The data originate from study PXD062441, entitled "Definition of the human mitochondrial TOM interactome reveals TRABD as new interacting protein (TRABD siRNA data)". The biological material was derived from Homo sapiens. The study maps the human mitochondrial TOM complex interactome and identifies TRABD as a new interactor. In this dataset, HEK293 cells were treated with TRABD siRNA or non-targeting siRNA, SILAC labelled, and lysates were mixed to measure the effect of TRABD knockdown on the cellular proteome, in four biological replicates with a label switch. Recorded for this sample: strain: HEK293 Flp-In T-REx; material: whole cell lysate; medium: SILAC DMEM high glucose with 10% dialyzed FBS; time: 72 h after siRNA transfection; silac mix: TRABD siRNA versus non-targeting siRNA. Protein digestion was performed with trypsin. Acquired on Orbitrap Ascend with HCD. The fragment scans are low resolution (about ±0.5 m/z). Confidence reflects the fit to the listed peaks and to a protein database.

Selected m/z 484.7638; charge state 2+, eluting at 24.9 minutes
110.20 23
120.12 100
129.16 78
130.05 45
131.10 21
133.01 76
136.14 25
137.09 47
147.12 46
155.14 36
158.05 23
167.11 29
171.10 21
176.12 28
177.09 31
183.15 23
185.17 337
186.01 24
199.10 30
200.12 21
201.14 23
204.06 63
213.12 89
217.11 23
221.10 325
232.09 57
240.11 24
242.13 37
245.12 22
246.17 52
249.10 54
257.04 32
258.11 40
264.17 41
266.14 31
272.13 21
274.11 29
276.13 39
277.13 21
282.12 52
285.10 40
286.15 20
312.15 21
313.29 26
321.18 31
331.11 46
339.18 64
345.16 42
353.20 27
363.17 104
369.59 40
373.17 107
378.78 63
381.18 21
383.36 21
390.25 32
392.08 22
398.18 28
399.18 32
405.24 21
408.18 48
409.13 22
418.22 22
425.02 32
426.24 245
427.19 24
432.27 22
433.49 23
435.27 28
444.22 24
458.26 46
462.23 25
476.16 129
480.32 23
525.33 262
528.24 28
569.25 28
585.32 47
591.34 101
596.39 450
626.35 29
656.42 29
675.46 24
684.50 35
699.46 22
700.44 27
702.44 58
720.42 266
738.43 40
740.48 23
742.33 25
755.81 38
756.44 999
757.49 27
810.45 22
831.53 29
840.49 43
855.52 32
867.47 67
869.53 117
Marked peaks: 282.12 y2 +PR[Label:13C(6)15N(4)], 339.18 y3 +G, 525.33 y5 +VS, 596.39 y6 +A, 756.44 y7 +C[Carbamidomethyl], 869.53 y8 +L, 213.12 b2 +VL, 373.17 b3 +C[Carbamidomethyl], 444.22 b4 +A, 167.11 y1-H2O, 264.17 y2-H2O, 321.18 y3-H2O, 185.17 y1 or a2, 426.24 y4 or b4-H2O, 757.49 y7 iso1
Peptide: VLC[Carbamidomethyl]AVSGPR[Label:13C(6)15N(4)] (secure, 99%)
Modified residues: carbamidomethylation on C3 and a heavy SILAC label on R9; Elemental formula: C34[13C]6H71N9[15N]4O12S; Theoretical neutral mass: 967.5149 Da; Backbone bonds with an ion: 6 of 8; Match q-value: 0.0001; Species: Homo sapiens; Precursor neutral mass: 967.513 Da